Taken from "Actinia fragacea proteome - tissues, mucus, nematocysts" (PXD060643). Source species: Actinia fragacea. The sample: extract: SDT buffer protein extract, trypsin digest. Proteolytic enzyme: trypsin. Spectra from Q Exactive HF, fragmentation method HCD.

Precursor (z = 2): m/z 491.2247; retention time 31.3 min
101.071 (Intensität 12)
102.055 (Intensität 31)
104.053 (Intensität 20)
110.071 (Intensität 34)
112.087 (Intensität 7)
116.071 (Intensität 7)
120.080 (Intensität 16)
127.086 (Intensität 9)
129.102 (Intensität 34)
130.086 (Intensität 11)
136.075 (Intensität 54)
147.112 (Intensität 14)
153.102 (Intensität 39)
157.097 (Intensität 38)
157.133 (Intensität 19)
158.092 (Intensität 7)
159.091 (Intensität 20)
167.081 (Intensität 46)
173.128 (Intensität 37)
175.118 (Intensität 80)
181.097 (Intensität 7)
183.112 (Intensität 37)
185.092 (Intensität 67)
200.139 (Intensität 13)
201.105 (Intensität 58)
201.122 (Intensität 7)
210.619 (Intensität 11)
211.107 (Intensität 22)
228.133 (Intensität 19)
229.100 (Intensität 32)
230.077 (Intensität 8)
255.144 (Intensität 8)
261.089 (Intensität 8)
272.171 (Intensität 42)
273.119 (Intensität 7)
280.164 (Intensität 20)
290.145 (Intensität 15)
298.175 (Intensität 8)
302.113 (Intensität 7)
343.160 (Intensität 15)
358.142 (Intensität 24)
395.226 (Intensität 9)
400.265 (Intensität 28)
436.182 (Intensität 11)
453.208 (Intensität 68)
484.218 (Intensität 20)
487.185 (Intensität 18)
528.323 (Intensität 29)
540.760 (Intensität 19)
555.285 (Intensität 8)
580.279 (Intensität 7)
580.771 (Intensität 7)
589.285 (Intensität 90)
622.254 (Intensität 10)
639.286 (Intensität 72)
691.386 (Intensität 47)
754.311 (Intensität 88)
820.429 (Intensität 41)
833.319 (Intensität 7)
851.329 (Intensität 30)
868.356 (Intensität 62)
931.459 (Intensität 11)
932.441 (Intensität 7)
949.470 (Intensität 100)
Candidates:
1. LNDWYDR (99%)
Mods: none | Chemical formula: C44H60N12O14 | Calculated mass: 980.4352 Da | Precursor error: -0.4 ppm | Bond coverage: 6 of 6 | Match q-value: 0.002 | Measured neutral mass: 980.435 Da | Stretches of unproven order: none
Explained peaks: {"y_1": 175.118, "y_2": 290.145, "y_3": 453.208, "y_4": 639.286, "y_5": 754.311, "y_6": 868.356, "b_2": 228.133, "b_3": 343.160, "y_1-NH3": 158.092, "y_2-NH3": 273.119, "y_3-NH3": 436.182, "y_4-NH3": 622.254, "y_6-NH3": 851.329, "b_2-NH3": 211.107, "a_2": 200.139, "R-NH3 immonium": 112.087, "Y immonium": 136.075, "W immonium": 159.091}